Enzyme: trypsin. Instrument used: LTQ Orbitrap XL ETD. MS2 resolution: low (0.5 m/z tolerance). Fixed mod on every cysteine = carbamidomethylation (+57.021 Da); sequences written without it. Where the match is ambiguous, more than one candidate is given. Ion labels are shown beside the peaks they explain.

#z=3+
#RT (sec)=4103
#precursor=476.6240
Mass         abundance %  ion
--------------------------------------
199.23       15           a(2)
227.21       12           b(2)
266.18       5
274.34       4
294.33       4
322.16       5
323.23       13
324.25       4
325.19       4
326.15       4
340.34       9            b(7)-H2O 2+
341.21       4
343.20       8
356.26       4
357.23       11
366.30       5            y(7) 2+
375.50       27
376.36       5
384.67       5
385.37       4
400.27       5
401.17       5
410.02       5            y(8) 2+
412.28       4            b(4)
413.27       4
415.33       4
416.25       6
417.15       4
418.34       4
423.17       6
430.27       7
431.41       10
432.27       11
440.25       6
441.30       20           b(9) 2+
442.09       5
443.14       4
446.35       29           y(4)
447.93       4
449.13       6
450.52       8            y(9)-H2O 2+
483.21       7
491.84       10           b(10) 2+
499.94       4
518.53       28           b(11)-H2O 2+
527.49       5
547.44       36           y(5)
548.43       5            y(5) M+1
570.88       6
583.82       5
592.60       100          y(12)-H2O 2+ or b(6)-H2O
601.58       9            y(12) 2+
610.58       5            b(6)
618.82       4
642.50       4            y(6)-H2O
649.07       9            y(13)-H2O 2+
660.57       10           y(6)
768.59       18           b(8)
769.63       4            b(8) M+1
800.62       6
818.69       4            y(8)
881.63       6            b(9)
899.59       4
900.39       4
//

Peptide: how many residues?
Length: 14 residues.

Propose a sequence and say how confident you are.
LIGQVVSALTASLR
Probability: 99%